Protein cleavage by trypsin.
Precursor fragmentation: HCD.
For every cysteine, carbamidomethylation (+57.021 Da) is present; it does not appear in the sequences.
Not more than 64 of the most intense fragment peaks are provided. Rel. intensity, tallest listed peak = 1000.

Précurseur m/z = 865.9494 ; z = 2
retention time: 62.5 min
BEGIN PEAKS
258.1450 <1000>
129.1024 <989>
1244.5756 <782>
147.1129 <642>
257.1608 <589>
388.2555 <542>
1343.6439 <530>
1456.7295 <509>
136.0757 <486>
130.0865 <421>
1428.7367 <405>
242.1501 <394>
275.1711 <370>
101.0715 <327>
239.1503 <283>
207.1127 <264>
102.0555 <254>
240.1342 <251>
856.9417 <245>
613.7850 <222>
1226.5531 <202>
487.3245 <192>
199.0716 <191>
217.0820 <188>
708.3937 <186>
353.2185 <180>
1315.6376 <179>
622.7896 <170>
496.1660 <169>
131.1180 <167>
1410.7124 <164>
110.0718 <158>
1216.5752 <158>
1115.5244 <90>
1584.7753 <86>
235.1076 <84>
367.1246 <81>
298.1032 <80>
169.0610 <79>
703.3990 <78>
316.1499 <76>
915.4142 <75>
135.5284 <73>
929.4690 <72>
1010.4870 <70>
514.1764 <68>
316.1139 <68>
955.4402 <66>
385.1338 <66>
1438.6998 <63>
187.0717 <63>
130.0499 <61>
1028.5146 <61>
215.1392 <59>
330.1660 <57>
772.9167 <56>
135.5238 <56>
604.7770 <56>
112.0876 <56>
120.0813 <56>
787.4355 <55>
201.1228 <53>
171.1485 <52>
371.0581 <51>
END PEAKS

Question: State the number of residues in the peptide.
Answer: Peptide length = 15 residues.

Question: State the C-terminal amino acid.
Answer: Lysine, symbol K.

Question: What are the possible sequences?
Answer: EGESELNRISEVLQK
Probability correct: 0.99
Competing matches: none close

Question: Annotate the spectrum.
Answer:
  258.15 y2-NH3
  129.10 y1-H2O
  1244.58 b11
  147.11 y1
  257.16 y2-H2O
  388.26 y3
  1343.64 b12
  1456.73 b13
  130.09 y1-NH3
  1428.74 a13
  242.15 internal-LQ
  275.17 y2
  101.07 immonium Q
  102.06 a1
  856.94 precursor-H2O 2+
  613.79 b11-H2O 2+
  487.32 y4
  199.07 internal-ES-H2O
  217.08 internal-ES
  708.39 y12 2+
  622.79 b11 2+
  1216.58 a11
  1115.52 b10
  1584.78 b14
  298.10 b3-H2O
  169.06 b2-H2O
  703.40 y6
  316.15 internal-SEV
  915.41 b8
  1010.49 b9-H2O
  514.18 b5-H2O
  316.11 b3
  385.13 b4-H2O
  187.07 b2
  330.17 internal-SEL
  772.92 y13 2+
  112.09 immonium R-NH3
  201.12 internal-IS

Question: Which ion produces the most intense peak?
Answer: m/z 258.1450 = y2-NH3; the last 2 residues (QK), charge 1+ after loss of ammonia.

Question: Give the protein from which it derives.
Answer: Cytoskeleton-associated protein 4 (Ckap4, Q8BMK4), residues 171 to 185.